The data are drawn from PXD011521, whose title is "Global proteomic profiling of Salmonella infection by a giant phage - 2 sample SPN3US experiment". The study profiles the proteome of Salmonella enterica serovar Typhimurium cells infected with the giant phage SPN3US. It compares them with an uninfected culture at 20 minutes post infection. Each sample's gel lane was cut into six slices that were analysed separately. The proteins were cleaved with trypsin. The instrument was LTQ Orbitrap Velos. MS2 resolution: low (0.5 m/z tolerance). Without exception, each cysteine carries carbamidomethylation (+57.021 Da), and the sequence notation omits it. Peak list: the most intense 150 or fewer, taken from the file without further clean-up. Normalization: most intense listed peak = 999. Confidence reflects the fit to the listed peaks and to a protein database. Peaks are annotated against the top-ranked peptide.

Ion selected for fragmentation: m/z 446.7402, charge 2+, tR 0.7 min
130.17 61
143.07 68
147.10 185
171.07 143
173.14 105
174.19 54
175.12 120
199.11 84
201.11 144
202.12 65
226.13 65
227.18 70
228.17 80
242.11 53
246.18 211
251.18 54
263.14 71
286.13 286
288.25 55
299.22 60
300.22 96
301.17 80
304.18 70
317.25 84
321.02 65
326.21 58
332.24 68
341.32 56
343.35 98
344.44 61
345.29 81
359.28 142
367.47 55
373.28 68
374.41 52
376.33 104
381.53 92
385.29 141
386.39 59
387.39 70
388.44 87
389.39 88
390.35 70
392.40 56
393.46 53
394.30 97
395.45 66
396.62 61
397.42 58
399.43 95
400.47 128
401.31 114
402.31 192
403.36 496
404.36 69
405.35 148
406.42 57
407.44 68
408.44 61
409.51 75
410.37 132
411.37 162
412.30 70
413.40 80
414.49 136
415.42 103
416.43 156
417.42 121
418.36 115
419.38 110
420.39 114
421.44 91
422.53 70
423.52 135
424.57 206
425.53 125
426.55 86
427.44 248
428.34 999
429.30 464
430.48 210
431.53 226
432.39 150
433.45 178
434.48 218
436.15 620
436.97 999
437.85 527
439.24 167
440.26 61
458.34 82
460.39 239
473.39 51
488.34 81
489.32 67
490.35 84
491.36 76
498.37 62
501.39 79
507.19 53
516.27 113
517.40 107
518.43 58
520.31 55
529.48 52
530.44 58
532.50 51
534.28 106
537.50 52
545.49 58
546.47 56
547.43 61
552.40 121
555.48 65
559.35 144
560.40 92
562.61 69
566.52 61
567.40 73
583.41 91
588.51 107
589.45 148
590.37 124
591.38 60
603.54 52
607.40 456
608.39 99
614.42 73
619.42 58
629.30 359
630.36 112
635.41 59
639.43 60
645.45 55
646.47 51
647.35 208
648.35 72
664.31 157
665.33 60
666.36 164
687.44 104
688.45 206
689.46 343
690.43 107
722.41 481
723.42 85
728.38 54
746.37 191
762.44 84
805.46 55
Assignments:
| m/z | ion |
|---|---|
| 147.10 | y(1) +K |
| 246.18 | y(2) +V |
| 359.28 | y(3) +L |
| 460.39 | y(4) +T |
| 607.40 | y(5) +F |
| 722.41 | y(6) +D |
| 171.07 | b(2) +(+26.02)-SG |
| 286.13 | b(3) +D |
| 534.28 | b(5) +FT |
| 647.35 | b(6) +L |
| 746.37 | b(7) +V |
| 228.17 | y(2)-18 |
| 762.44 | y(7)-17 |
| 516.27 | b(5)-18 |
| 629.30 | b(6)-18 |
| 728.38 | b(7)-18 |
| 143.07 | a(2) |
| 608.39 | y(5) isotope |
| 630.36 | b(6)-18 isotope |
| 648.35 | b(6) isotope |
| 723.42 | y(6) isotope |
Hits: {"(+26.02)-SGDFTLVK": 0.85, "other": 0.15}
Modifications: an acetaldehyde adduct on the N-terminus; Theoretical neutral mass: 891.4702 Da; Explained intensity: 19%; Cleavages seen: 6 of 7; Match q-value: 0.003; Precursor neutral mass: 891.466 Da; Order taken from the database: S1-G2